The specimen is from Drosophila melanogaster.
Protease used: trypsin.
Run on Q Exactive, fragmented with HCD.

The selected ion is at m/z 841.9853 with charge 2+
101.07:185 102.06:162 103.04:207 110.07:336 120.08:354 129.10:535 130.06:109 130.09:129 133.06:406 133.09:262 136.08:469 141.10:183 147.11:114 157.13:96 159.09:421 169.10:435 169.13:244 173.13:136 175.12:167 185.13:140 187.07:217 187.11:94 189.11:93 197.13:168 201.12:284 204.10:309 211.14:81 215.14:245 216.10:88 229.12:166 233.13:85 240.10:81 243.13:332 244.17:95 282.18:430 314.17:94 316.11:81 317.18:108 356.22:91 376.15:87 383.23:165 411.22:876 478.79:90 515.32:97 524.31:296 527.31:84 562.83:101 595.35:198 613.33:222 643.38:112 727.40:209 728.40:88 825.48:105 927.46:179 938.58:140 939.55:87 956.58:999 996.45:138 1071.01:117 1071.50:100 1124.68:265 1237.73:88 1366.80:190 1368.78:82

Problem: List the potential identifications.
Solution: KISSVQSIIPALELAN
Reliability: firm

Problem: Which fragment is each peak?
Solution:
* 101.07 = Imm-Q
* 102.06 = Imm-E
* 133.06 = y1
* 187.07 = y2-NH3
* 204.10 = y2
* 282.18 = int(IPA)
* 314.17 = int(ALE)
* 317.18 = y3
* 356.22 = int(LEL)
* 411.22 = int(PALE)
* 478.79 = b9^2+
* 515.32 = b5
* 524.31 = int(PALEL)
* 527.31 = b10^2+
* 562.83 = b11^2+
* 595.35 = int(PALELA)
* 643.38 = b6
* 727.40 = y7
* 825.48 = b8-H2O
* 938.58 = b9-H2O
* 939.55 = b9-NH3
* 956.58 = b9
* 1124.68 = b11
* 1366.80 = b13